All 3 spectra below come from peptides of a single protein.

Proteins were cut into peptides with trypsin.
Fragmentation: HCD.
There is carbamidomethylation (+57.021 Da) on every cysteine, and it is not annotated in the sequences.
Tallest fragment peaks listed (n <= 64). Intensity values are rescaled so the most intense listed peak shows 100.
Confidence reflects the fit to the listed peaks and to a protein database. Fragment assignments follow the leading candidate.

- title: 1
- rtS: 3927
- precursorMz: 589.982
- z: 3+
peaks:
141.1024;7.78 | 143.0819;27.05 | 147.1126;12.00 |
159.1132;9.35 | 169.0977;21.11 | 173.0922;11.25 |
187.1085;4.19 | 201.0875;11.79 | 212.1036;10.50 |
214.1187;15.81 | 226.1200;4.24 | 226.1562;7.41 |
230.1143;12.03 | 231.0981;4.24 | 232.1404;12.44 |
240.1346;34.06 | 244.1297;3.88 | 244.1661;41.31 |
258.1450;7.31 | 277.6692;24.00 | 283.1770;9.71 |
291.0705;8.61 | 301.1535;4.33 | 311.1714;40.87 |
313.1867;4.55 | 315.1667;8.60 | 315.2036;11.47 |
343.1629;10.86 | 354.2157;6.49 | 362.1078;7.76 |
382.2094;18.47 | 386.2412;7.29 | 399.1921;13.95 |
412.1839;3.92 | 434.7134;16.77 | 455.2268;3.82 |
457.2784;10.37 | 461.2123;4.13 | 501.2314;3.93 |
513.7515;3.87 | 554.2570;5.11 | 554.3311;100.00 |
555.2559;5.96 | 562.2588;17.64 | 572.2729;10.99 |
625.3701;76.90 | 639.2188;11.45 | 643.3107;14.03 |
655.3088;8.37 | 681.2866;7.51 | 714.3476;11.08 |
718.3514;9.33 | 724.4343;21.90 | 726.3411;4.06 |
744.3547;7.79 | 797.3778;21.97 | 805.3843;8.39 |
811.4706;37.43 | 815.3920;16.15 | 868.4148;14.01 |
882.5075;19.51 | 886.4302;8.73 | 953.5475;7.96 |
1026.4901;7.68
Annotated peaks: 147.1126 [y1 +K] | 244.1661 [y2 +P] | 315.2036 [y3 +A] | 386.2412 [y4 +A] | 457.2784 [y5 +A] | 554.3311 [y6 +P] | 277.6692 [y6^2+] | 625.3701 [y7 +A] | 313.1867 [y7^2+] | 724.4343 [y8 +V] | 811.4706 [y9 +S] | 882.5075 [y10 +A] | 953.5475 [y11 +A] | 143.0819 [b2 +AA] | 214.1187 [b3 +A] | 343.1629 [b4 +E] | 572.2729 [b6 +TQ] | 643.3107 [b7 +A] | 714.3476 [b8 +A] | 815.3920 [b9 +T] | 886.4302 [b10 +A] | 226.1562 [y2-H2O] | 554.2570 [b6-H2O] | 797.3778 [b9-H2O] | 868.4148 [b10-H2O] | 1026.4901 [b12-H2O] | 315.1667 [a4] | 141.1024 [internal-AP-CO] | 159.1132 [internal-SV-CO] | 169.0977 [internal-AP] | 173.0922 [internal-AT] | 187.1085 [internal-SV] | 201.0875 [internal-AE] | 212.1036 [internal-TQ-H2O] | 226.1200 [internal-AAT-H2O] | 230.1143 [internal-TQ] | 231.0981 [internal-ET] | 240.1346 [internal-APA] | 244.1297 [internal-AAT] | 258.1450 [internal-ASV] | 301.1535 [internal-TQA] | 311.1714 [internal-APAA]
Candidate: AAAETQAATAASVAPAAAPK - secure, 99%

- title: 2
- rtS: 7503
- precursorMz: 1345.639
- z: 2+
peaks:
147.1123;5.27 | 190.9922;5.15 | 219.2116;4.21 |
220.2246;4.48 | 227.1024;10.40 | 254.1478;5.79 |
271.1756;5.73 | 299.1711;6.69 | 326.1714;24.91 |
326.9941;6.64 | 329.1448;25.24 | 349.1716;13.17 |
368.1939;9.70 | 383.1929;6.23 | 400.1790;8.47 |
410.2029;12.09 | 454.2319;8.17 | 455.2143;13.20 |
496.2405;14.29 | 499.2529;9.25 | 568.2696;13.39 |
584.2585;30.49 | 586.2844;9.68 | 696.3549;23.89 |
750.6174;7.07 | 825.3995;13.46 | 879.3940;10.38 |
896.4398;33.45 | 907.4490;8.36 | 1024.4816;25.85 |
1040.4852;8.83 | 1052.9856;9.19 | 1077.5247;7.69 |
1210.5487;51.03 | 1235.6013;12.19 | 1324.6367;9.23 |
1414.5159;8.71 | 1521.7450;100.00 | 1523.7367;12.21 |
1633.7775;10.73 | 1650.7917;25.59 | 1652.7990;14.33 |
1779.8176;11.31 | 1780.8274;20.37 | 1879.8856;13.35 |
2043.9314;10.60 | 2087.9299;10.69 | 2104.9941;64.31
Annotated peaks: 147.1123 [y1 +K] | 349.1716 [y3 +SD] | 496.2405 [y4 +F] | 696.3549 [y6 +SL] | 825.3995 [y7 +E] | 896.4398 [y8 +A] | 1024.4816 [y9 +Q] | 1210.5487 [y11 +GE] | 1521.7450 [y14 +PTI] | 1650.7917 [y15 +E] | 1779.8176 [y16 +E] | 2104.9941 [y19 +PEV] | 1052.9856 [y19^2+] | 299.1711 [b4] | 499.2529 [b6 +EA] | 586.2844 [b7 +S] | 1040.4852 [b11] | 879.3940 [y8-NH3] | 1633.7775 [y15-NH3] | 2087.9299 [y19-NH3] | 410.2029 [b5-H2O] | 568.2696 [b7-H2O] | 271.1756 [a4] | 227.1024 [internal-PE] | 326.1714 [internal-PEV] | 329.1448 [internal-EQA] | 455.2143 [internal-PEVE] | 584.2585 [internal-PEVEE] | 1780.8274 [y16 isotope]
Candidate: VAGAEASPEVEEPTIGEQAESLFSDK - secure, 99%

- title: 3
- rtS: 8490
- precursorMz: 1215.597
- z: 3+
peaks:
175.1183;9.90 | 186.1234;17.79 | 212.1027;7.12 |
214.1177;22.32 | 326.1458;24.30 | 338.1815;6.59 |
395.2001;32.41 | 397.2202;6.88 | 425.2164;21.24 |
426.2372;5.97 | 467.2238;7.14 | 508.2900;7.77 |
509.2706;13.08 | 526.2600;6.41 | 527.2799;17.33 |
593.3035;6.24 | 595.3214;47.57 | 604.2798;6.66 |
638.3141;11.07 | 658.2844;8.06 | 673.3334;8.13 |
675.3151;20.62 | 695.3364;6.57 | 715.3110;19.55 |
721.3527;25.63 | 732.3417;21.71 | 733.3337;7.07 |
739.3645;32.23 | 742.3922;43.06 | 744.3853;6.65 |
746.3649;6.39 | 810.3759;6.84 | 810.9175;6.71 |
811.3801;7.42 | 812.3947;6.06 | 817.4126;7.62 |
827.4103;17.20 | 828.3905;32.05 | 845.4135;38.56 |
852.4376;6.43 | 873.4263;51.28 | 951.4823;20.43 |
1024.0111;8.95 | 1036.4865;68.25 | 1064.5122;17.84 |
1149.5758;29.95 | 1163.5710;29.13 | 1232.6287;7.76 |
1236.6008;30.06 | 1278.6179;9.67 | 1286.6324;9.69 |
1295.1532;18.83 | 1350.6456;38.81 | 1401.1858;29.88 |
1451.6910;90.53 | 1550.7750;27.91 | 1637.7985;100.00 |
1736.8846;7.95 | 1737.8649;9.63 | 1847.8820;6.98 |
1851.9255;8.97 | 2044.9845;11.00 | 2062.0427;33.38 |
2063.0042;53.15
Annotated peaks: 175.1183 [y1 +R] | 338.1815 [y2 +Y] | 395.2001 [y3 +G] | 508.2900 [y4 +L] | 595.3214 [y5 +S] | 742.3922 [y6 +F] | 873.4263 [y7 +M] | 1036.4865 [y8 +Y] | 1149.5758 [y9 +L] | 1236.6008 [y10 +S] | 1350.6456 [y11 +N] | 1451.6910 [y12 +T] | 1550.7750 [y13 +V] | 1637.7985 [y14 +S] | 1736.8846 [y15 +V] | 2062.0427 [y18 +PNN] | 214.1177 [b2 +NV] | 604.2798 [b6] | 675.3151 [b7 +A] | 732.3417 [b8 +G] | 845.4135 [b9 +L] | 2044.9845 [y18-NH3] | 658.2844 [b7-NH3] | 715.3110 [b8-NH3] | 827.4103 [b9-H2O] | 828.3905 [b9-NH3] | 186.1234 [a2] | 212.1027 [internal-PN] | 326.1458 [internal-PNN] | 425.2164 [internal-PNNV] | 426.2372 [internal-LTPN] | 527.2799 [internal-PGTGLT]
Candidate: NVFDGAAGLPDPGTGLTPNNVSVTNSLYMFSLGYR - secure, 99%

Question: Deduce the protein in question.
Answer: Outer membrane protein beta-barrel domain-containing protein (Bd0101, Q6MRH9, Bdellovibrio bacteriovorus).

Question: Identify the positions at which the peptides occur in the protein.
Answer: AAAETQAATAASVAPAAAPK (95-114), VAGAEASPEVEEPTIGEQAESLFSDK (115-140), NVFDGAAGLPDPGTGLTPNNVSVTNSLYMFSLGYR (356-390).

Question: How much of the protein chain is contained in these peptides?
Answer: 21% of the protein: 81 of 393 residues.